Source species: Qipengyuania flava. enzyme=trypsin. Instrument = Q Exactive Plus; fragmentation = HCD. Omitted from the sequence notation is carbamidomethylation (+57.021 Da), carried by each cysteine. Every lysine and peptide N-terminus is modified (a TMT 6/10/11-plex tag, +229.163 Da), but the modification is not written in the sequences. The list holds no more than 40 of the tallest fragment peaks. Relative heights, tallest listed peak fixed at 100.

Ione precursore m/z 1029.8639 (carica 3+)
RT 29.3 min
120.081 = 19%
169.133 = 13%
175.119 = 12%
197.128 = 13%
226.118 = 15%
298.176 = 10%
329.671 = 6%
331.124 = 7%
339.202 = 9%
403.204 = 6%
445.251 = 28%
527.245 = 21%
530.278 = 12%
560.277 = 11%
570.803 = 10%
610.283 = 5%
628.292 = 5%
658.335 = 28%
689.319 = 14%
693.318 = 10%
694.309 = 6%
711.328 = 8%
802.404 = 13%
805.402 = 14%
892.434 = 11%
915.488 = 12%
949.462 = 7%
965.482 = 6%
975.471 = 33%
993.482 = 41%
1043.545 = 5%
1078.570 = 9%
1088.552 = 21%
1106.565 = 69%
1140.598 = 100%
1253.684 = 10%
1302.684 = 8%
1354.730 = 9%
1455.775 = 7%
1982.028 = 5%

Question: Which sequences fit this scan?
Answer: NGEQFSTIPVTNDTTLPQLLEDNGVR (99%)

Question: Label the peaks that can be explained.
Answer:
Imm-F: 120.081
int(PV-CO): 169.133
y1: 175.119
int(PV): 197.128
int(PQ): 226.118
int(PVT): 298.176
int(TND): 331.124
int(LPQ): 339.202
y4: 445.251
int(PVTND): 527.245
b3: 530.278
y5: 560.277
y10++: 570.803
int(PVTNDT): 628.292
b4: 658.335
y6: 689.319
y7: 802.404
b5: 805.402
b6: 892.434
y8: 915.488
a7: 965.482
b7-H2O: 975.471
b7: 993.482
y9: 1043.545
a8: 1078.570
b8-H2O: 1088.552
b8: 1106.565
y10: 1140.598
y11: 1253.684
b10: 1302.684
y12: 1354.730
y13: 1455.775
y18: 1982.028

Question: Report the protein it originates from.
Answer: ATP-dependent zinc metalloprotease FtsH (ftsH, A0A3T1CFV6), residues 80 to 105.

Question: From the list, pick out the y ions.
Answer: y1, y4, y5, y6, y7, y8, y9, y10, y11, y12, y13 and y18.

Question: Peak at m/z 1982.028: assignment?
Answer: For m/z 1982.028, the assignment is y18: the last 18 residues (PVTNDTTLPQLLEDNGVR), charge 1+.